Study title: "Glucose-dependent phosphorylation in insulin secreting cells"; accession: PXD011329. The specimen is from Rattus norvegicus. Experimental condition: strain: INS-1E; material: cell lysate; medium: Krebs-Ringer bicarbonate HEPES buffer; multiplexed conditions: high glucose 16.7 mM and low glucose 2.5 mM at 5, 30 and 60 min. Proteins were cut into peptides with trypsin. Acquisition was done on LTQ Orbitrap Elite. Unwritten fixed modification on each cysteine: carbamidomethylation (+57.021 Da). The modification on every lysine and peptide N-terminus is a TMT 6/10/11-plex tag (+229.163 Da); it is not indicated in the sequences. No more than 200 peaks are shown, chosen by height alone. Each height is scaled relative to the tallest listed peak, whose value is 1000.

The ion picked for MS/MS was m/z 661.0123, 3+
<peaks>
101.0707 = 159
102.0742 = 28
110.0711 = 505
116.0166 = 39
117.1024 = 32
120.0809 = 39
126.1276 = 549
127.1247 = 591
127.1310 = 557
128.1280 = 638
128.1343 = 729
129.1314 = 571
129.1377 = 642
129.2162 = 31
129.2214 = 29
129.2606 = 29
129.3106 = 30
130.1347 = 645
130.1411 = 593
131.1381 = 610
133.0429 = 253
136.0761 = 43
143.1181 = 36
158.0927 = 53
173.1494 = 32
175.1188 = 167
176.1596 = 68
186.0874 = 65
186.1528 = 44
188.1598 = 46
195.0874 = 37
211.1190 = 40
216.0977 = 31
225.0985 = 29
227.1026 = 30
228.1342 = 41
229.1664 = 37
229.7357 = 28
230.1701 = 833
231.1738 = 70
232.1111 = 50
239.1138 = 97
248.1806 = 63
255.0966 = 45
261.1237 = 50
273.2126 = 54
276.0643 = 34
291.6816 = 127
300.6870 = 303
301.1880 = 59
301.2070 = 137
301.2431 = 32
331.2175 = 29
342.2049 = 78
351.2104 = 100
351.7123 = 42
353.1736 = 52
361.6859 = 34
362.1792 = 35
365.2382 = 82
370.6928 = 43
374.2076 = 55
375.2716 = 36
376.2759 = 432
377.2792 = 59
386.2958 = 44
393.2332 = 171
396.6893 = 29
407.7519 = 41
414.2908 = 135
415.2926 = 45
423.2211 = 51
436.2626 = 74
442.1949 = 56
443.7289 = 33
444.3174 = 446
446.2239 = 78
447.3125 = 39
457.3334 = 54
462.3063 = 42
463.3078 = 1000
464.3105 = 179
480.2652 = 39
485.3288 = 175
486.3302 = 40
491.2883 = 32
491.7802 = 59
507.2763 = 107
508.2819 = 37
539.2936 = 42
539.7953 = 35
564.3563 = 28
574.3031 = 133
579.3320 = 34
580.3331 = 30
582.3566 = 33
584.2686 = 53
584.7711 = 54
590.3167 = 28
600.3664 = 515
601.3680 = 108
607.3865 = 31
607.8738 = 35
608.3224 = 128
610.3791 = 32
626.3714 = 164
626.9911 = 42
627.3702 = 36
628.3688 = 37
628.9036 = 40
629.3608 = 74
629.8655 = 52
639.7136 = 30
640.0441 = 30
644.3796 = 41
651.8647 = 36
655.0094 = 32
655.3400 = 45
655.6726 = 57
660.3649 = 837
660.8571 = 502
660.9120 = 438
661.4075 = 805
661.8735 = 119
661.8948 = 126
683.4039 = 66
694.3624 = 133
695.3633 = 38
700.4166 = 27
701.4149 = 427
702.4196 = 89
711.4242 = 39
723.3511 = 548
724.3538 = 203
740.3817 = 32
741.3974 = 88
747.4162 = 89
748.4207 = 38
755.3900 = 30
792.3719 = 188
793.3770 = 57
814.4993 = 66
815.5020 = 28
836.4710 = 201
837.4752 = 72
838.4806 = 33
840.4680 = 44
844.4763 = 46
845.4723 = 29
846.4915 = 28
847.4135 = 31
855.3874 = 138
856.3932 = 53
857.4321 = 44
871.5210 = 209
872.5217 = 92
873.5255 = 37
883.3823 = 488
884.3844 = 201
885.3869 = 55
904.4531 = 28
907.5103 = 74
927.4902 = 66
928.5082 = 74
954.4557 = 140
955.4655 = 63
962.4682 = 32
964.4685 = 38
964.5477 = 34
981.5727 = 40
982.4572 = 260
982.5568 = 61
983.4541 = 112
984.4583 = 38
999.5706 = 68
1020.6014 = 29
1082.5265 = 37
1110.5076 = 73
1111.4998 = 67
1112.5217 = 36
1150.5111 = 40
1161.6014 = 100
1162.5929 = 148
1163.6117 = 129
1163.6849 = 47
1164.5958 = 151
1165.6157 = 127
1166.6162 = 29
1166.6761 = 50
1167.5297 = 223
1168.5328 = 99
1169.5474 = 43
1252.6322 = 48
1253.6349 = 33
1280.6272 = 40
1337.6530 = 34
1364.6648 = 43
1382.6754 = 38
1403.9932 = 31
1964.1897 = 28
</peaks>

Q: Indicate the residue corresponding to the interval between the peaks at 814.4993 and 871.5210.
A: Gap: 57.0217 | Match: glycine (G) | Residue mass: 57.0215

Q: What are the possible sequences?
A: YNTDCVQGLTHSK (confidence 99%)

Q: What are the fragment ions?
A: 101.0707 (imm. Q); 102.0742 (imm. Q iso1); 110.0711 (imm. H); 126.1276 (reporter ion); 127.1247 (reporter ion); 127.1310 (reporter ion); 128.1280 (reporter ion); 128.1343 (reporter ion); 129.1314 (reporter ion); 129.1377 (reporter ion); 130.1347 (reporter ion); 130.1411 (reporter ion); 131.1381 (reporter ion); 133.0429 (imm. C(cam)); 136.0761 (imm. Y); 158.0927 (internal-QG-CO); 186.0874 (internal-QG); 211.1190 (internal-TH-CO); 216.0977 (internal-NT); 225.0985 (internal-HS); 228.1342 (internal-VQ); 230.1701 (whole tag); 231.1738 (whole tag iso1); 239.1138 (internal-TH); 276.0643 (internal-DC); 291.6816 (y3-H2O^2); 300.6870 (y3^2); 301.1880 (y3^2 iso1); 342.2049 (y4-H2O^2); 351.2104 (y4^2); 351.7123 (y4^2 iso1); 365.2382 (a1); 376.2759 (y1); 377.2792 (y1 iso1); 393.2332 (b1); 407.7519 (y5^2); 436.2626 (y6^2); 463.3078 (y2); 464.3105 (y2 iso1); 491.2883 (y7-H2O^2); 491.7802 (y7-NH3^2); 507.2763 (b2); 508.2819 (b2 iso1); 582.3566 (y3-H2O); 590.3167 (b3-H2O); 600.3664 (y3); 601.3680 (y3 iso1); 608.3224 (b3); 655.0094 (precursor-H2O^3); 655.3400 (precursor-NH3^3); 655.6726 (precursor-NH3^3 iso1); 683.4039 (y4-H2O); 701.4149 (y4); 702.4196 (y4 iso1); 723.3511 (b4); 724.3538 (b4 iso1); 814.4993 (y5); 815.5020 (y5 iso1); 855.3874 (a5); 856.3932 (a5 iso1); 871.5210 (y6); 872.5217 (y6 iso1); 873.5255 (y6 iso2); 883.3823 (b5); 884.3844 (b5 iso1); 885.3869 (b5 iso2); 954.4557 (a6); 955.4655 (a6 iso1); 981.5727 (y7-H2O); 982.4572 (b6); 982.5568 (y7-NH3); 983.4541 (b6 iso1); 984.4583 (b6 iso2); 999.5706 (y7); 1110.5076 (b7); 1150.5111 (b8-NH3); 1167.5297 (b8); 1168.5328 (b8 iso1)

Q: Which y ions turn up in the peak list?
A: y1, y2, y3, y4, y5, y6 and y7.

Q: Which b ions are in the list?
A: b1, b2, b3, b4, b5, b6, b7 and b8.